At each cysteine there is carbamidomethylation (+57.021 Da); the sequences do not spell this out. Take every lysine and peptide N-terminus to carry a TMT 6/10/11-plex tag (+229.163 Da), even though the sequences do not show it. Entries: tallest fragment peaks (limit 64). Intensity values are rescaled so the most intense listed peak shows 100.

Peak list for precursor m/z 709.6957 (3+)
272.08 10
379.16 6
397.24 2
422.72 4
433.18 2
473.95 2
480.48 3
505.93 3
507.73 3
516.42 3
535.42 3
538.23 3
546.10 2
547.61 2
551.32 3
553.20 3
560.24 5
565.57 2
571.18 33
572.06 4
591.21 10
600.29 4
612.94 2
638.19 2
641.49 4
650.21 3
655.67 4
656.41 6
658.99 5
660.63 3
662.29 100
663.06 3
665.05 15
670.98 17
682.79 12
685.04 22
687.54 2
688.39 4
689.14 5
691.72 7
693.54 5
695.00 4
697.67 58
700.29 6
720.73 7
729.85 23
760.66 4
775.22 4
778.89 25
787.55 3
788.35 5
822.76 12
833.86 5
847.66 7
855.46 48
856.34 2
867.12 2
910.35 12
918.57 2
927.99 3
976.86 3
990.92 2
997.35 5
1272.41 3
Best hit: KTS(ph)SSTSPLEPPSDR
Certainty: favoured, 70%
Also possible: KTSS(ph)STSPLEPPSDR, outside chance, 15%
Same sequence; the site is what is uncertain.
Protein match: InaD-like protein (PATJ, Q8NI35) | Residues: 453-467 | Neutral mass: 2126.065 Da
Explained peaks for the first candidate:
b3: 855.46
y5: 571.18
b10++ or b11-H3PO4++: 778.89
b10-H3PO4++: 729.85
b9-H3PO4++: 665.05
y8: 910.35
y2-H2O: 272.08
y6: 700.29
b3-H3PO4++: 379.16
b7-H3PO4++: 560.24
y9: 997.35
y5 isotope: 572.06
b4-H3PO4++: 422.72
b2: 688.39
y5-H2O: 553.20
b14-H3PO4++: 927.99
y12: 1272.41
b3 isotope: 856.34

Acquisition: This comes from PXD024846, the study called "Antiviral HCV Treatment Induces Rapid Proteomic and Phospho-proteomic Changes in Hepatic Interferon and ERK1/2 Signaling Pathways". Species: Homo sapiens. Recorded for this sample: material: liver biopsy; clinical group: chronic hepatitis C virus infection; treatment: before and after direct-acting antiviral therapy mixed in TMT plex. Source instrument: Orbitrap Fusion. Fragment m/z values are accurate only to about 0.5.